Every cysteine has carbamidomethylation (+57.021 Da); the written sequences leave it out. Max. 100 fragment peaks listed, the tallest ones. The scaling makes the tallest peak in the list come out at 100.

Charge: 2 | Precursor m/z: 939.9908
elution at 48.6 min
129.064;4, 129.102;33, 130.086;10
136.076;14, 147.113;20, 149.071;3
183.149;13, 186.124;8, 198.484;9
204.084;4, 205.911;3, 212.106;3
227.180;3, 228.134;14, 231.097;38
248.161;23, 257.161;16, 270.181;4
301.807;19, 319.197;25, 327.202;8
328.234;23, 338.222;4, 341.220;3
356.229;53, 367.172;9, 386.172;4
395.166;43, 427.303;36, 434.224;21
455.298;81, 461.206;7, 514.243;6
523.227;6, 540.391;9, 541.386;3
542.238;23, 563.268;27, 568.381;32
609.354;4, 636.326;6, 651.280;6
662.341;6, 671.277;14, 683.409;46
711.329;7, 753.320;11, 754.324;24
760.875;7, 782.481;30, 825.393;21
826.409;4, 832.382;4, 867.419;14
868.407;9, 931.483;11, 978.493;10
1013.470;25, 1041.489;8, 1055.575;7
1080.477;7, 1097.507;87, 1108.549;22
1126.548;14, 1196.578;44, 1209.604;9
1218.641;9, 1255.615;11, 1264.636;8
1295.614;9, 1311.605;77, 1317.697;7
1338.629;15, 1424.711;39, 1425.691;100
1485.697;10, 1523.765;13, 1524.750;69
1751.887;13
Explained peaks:
1097.507	y10
455.298	b5
1311.605	y12
356.229	b4
683.409	b7
1196.578	y11
427.303	a5
129.102	y1-H2O
568.381	b6
782.481	b8
563.268	y5
319.197	y3
248.161	y2
328.234	a4
825.393	y7
434.224	y4
147.113	y1
257.161	b3
228.134	int(GAV)
136.076	Imm-Y
1523.765	y14
931.483	prec-NH3++
130.086	y1-NH3
540.391	a6
327.202	int(GAVV)
186.124	b2
1080.477	y10-NH3
662.341	y6
338.222	b4-H2O
270.181	int(AVV)
Proposed peptides:
1. KGAVVIDVGTNYVEDATK	confident
Theoretical neutral mass: 1877.9735 Da
Share of listed intensity explained: 53%
Bond coverage: 14 of 17
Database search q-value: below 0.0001
Protein: C-1-tetrahydrofolate synthase, cytoplasmic (SMACR_06300, A0A8S9A023)
Organism: Sordaria macrospora
Order taken from the database: K1-G2, G9-N11

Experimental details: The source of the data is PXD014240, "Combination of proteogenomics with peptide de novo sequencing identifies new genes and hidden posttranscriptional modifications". The sample was sourced from Sordaria macrospora. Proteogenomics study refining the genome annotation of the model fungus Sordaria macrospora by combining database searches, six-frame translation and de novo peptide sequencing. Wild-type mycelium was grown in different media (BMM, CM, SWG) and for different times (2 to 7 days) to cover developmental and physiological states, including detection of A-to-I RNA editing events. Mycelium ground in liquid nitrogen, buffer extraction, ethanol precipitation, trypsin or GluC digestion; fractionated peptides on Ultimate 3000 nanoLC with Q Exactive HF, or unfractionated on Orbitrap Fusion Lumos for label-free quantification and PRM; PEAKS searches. Sample conditions: strain: R19027 (wild type); genotype: wild type; genome: PRJNA391581; material: mycelium; time: 7 days; medium: BMM liquid medium; method: trypsin digestion, pH 8. Proteins were subjected to digestion with trypsin.